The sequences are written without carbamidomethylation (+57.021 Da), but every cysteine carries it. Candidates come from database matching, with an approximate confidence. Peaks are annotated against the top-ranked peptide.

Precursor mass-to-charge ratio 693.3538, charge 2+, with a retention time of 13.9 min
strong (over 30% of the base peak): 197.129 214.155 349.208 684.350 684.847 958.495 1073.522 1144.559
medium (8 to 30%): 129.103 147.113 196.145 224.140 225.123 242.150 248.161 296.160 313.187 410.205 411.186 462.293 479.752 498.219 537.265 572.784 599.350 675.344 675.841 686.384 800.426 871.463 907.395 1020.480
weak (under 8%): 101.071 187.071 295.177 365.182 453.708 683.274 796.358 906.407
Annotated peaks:
147.113 y1 +K
248.161 y2 +T
349.208 y3 +T
462.293 y4 +I
599.350 y5 +H
686.384 y6 +S
800.426 y7 +N
871.463 y8 +A
958.495 y9 +S
479.752 y9++
1073.522 y10 +D
537.265 y10++
1144.559 y11 +A
572.784 y11++
242.150 b2 +QL
313.187 b3 +A
129.103 y1-H2O
224.140 b2-H2O
225.123 b2-NH3
295.177 b3-H2O
296.160 b3-NH3
410.205 b4-H2O
411.186 b4-NH3
498.219 b5-NH3
906.407 b9-H2O
907.395 b9-NH3
453.708 b9-H2O++
1020.480 b10-NH3
101.071 a1
214.155 a2
684.350 precursor-H2O++
684.847 precursor-NH3++
187.071 int. AD
Possible sequences:
- QLADSANSHITTK - 0.99
Modifications: none; Formula: C57H96N18O22; Calculated mass: 1384.6947 Da; Precursor mass error: -1.2 ppm; Matched intensity: 88%; Bonds covered: 11 of 12; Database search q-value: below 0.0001; Source protein: Probable cytosol aminopeptidase (pepA, Q7MZ27); Organism: Photorhabdus laumondii; Measured neutral mass: 1384.693 Da; Residues whose order the peaks leave open: Q1-L2

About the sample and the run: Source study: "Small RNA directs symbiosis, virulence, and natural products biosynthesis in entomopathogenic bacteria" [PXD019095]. Sampled organism(s): Photorhabdus laumondii. Proteins were cut into peptides with trypsin. Spectra from Q Exactive.